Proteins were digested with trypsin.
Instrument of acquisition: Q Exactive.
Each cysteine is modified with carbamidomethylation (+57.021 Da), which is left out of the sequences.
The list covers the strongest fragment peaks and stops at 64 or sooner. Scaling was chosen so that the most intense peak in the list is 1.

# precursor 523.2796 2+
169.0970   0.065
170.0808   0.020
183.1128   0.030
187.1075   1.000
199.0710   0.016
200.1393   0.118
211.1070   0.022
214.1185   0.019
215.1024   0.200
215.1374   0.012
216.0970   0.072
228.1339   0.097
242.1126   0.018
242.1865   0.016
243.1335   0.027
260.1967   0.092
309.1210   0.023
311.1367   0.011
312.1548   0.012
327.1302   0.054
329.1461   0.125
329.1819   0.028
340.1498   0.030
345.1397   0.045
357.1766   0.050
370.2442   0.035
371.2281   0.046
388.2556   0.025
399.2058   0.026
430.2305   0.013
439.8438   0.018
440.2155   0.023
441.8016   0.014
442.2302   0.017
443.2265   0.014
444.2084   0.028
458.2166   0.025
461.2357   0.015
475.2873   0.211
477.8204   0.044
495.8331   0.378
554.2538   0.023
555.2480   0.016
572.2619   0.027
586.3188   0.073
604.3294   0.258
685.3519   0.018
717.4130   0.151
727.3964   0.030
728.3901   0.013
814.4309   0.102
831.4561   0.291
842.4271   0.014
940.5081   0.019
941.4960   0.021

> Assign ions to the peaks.
- 260.1967: y2
- 388.2556: y3
- 475.2873: y4
- 604.3294: y5
- 717.4130: y6
- 831.4561: y7
- 215.1024: b2
- 329.1461: b3
- 442.2302: b4
- 242.1865: y2-H2O
- 370.2442: y3-H2O
- 371.2281: y3-NH3
- 586.3188: y5-H2O
- 814.4309: y7-NH3
- 311.1367: b3-H2O
- 187.1075: a2
- 200.1393: internal NL-CO
- 214.1185: internal VN
- 215.1374: internal LE-CO
- 216.0970: internal SQ
- 228.1339: internal NL
- 243.1335: internal LE
- 327.1302: internal ESQ-H2O
- 329.1819: internal SQL
- 345.1397: internal ESQ
- 357.1766: internal NLE
- 444.2084: internal NLES

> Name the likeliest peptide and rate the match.
DVNLESQLK, 99%

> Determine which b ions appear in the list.
b2, b3 and b4.